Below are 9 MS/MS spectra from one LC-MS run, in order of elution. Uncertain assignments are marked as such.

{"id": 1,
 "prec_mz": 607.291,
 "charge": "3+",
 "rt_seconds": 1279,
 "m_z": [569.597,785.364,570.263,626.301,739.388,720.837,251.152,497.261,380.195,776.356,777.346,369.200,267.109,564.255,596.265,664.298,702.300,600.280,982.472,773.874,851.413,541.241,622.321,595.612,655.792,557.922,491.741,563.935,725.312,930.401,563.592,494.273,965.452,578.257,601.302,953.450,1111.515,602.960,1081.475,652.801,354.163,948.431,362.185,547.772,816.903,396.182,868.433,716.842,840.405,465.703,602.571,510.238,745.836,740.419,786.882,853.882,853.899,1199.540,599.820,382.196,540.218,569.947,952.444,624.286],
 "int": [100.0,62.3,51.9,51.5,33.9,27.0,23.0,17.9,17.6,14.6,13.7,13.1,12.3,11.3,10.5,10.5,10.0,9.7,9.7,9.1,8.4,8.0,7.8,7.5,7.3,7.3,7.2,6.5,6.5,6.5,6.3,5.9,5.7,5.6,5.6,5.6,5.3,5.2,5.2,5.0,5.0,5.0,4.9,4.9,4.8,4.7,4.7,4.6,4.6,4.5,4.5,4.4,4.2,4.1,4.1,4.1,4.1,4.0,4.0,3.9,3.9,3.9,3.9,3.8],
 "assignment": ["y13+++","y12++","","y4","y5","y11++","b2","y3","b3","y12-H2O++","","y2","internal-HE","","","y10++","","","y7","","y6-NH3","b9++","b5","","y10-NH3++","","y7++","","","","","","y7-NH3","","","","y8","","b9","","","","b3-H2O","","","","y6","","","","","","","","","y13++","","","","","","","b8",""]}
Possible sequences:
1) IHELESENELEQH[Carbamidomethyl]R [0.75]

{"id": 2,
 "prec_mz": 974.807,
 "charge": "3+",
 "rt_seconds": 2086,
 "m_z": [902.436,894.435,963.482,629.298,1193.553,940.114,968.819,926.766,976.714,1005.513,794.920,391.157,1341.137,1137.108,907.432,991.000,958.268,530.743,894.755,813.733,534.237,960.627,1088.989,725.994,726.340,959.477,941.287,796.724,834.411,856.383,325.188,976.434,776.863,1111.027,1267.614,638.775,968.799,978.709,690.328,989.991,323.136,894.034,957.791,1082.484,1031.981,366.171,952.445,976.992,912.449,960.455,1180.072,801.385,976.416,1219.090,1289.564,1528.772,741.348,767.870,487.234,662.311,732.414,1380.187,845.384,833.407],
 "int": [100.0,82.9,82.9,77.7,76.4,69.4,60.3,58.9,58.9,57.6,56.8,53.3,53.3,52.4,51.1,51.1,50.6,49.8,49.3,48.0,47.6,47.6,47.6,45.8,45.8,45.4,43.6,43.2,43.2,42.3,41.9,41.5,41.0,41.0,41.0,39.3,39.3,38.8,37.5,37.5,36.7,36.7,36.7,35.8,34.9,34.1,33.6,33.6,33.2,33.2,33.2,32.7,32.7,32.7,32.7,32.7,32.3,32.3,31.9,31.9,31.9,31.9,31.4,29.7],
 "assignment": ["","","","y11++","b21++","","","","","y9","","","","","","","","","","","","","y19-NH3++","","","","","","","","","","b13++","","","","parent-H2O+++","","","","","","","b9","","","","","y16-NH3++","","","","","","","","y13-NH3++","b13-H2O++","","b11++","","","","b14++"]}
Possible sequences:
1) NKDRQSEVSQLTQIHDGSNPIFNEK, carrying a potassium ion in place of a proton (+37.956 Da) at an undetermined site [0.40]

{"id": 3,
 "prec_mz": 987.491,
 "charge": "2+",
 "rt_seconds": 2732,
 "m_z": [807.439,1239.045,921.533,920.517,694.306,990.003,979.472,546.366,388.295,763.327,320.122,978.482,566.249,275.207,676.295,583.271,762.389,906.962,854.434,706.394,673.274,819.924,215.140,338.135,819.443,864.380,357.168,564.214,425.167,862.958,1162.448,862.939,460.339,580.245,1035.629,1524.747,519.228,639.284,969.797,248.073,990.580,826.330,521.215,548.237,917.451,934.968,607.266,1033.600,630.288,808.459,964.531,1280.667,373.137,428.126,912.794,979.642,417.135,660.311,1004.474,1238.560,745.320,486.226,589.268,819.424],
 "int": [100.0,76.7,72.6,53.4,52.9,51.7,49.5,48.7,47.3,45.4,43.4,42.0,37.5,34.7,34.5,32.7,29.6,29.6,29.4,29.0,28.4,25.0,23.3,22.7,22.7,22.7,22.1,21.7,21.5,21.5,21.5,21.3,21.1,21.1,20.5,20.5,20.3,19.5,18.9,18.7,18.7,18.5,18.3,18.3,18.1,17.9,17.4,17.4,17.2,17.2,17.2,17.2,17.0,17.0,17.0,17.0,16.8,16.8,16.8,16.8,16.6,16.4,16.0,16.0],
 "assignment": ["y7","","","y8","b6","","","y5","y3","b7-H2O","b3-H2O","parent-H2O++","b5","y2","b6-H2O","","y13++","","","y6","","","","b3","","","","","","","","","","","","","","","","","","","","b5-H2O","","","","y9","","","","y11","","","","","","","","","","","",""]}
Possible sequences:
1) YSSLN[Deamidated]QSC[Carbamidomethyl]IITC[Carbamidomethyl]SALKK [0.80]
2) YSSLNQ[Deamidated]SC[Carbamidomethyl]IITC[Carbamidomethyl]SALKK [0.15]

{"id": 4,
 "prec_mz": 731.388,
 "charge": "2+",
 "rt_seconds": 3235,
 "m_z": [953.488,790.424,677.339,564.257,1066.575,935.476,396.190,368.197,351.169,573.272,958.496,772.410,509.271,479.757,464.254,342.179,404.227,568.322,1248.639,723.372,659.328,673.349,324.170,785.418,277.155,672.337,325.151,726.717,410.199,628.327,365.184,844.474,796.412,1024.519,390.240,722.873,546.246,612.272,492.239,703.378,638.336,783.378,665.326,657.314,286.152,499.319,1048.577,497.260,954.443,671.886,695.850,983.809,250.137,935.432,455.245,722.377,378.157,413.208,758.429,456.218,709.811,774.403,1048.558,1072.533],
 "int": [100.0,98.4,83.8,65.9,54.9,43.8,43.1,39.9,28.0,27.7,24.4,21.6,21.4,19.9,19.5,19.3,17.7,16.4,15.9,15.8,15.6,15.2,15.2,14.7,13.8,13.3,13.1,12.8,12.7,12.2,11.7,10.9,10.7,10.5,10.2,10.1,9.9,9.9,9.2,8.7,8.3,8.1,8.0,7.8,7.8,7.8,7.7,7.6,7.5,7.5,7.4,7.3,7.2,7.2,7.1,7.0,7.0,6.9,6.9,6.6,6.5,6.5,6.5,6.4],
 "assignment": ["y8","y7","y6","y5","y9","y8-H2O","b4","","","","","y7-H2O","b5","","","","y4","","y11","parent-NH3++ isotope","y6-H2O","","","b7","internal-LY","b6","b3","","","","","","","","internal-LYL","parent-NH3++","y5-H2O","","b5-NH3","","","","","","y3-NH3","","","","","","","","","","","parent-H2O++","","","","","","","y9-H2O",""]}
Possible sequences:
1) VNQ[Ammonia-loss]ALYLIC[Carbamidomethyl]TGAR [0.15]
2) VN[Ammonia-loss]QALYLIC[Carbamidomethyl]TGAR [0.10]
3) VN[Ammonia-loss]QALYLLC[Carbamidomethyl]TGAR [0.10]

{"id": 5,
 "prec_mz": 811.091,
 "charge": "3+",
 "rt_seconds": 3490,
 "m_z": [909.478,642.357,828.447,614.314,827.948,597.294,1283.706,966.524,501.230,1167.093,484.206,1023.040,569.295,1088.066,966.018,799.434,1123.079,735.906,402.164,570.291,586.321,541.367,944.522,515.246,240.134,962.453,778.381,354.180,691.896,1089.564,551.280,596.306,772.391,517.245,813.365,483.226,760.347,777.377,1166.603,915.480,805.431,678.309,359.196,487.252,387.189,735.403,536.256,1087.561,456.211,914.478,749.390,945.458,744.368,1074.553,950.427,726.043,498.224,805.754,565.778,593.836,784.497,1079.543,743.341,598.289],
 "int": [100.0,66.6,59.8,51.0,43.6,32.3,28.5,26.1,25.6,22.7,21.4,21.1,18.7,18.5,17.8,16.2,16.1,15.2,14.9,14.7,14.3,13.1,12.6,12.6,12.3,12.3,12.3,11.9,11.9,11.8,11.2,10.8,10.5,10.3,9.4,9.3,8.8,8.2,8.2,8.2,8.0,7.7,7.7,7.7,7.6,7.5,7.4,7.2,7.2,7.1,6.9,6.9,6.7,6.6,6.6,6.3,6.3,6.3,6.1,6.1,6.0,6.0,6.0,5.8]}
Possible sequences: none found

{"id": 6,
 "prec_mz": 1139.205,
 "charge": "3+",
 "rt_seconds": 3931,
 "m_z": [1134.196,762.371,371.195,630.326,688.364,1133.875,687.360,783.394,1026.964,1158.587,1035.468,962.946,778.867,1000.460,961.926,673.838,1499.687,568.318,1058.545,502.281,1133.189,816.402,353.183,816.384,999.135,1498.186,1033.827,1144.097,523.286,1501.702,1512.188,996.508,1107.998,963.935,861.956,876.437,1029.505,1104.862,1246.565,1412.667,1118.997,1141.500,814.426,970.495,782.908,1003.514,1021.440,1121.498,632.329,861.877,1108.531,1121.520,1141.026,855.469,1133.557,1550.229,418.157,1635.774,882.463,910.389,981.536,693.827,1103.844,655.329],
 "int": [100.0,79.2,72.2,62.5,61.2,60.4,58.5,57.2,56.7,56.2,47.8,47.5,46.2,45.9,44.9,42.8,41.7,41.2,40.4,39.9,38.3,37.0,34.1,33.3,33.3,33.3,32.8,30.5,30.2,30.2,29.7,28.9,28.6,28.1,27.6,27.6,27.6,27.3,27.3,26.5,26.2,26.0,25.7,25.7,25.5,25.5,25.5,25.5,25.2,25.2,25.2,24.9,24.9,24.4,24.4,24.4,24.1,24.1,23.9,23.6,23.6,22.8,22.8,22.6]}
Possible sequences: unknown

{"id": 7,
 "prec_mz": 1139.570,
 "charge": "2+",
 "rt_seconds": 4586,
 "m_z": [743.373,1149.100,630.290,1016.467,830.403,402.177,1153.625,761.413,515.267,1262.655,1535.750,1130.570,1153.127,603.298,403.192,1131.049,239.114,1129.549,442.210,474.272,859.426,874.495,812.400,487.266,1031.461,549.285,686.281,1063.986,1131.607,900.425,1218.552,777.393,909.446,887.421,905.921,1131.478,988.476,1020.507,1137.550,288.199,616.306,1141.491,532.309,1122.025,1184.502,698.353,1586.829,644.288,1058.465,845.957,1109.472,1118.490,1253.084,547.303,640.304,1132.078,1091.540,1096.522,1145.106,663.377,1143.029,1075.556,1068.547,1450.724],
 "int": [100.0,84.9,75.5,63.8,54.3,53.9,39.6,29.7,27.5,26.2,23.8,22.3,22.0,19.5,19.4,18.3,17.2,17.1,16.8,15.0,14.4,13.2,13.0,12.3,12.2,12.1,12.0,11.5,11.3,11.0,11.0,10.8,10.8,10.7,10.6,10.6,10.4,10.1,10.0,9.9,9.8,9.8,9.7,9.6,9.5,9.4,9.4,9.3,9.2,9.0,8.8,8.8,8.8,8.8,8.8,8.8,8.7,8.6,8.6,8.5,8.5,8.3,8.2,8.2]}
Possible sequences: no confident match

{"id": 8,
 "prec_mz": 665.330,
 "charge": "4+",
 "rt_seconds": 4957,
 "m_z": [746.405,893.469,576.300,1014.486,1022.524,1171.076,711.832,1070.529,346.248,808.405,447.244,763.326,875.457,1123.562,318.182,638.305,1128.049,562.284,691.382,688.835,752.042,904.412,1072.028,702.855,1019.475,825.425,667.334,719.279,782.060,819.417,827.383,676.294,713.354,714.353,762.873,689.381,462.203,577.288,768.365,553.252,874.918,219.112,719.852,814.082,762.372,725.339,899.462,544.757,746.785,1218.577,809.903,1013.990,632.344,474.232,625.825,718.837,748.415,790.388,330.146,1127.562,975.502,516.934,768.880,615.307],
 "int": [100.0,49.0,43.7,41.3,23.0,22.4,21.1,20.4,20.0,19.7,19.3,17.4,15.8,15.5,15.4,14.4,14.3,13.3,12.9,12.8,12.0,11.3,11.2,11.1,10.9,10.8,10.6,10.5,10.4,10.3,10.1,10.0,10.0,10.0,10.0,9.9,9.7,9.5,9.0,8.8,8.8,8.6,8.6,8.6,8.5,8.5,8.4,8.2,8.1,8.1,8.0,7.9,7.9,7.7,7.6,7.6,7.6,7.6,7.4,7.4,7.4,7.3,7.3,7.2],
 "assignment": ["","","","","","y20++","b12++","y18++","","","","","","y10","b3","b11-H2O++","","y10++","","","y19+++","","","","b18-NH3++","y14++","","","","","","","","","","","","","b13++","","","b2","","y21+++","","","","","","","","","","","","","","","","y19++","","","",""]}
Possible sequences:
1) FAVSNAE[Methyl]EFRQELSEFGVDDVKK [0.15]
2) FAVSNAEE[Methyl]FRQELSEFGVDDVKK [0.15]

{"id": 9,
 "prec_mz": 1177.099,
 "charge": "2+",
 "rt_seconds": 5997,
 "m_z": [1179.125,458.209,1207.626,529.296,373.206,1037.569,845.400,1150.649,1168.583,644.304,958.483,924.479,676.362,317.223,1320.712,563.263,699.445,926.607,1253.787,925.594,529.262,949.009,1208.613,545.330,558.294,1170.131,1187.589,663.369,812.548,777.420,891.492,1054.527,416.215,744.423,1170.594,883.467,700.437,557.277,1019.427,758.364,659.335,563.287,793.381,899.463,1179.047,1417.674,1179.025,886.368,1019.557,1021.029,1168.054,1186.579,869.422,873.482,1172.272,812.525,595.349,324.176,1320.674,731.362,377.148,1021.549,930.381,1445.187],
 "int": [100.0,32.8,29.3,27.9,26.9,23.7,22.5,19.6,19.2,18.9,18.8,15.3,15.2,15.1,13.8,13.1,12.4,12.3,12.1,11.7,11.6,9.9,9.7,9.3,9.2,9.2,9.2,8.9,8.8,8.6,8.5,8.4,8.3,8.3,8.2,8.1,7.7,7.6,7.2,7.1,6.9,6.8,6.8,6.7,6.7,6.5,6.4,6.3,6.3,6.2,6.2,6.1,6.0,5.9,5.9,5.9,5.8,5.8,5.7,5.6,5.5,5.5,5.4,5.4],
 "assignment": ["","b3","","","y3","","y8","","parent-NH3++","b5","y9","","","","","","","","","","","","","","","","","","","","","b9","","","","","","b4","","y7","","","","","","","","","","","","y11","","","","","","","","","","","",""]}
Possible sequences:
1) FYFVSPAELLDILSN[Deamidated]GNVPEK [0.70]
2) FYFVSPAELLDILSNGN[Deamidated]VPEK [0.15]

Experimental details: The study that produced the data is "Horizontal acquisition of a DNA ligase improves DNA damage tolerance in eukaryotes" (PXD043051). The sample under study is from Adineta vaga. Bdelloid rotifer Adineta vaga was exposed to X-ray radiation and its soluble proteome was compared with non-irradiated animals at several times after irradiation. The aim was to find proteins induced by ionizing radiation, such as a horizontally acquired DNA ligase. Experimental condition: material: whole animal soluble protein extract. Peptides were produced with trypsin as the protease. Mass spectrometer used: timsTOF Pro.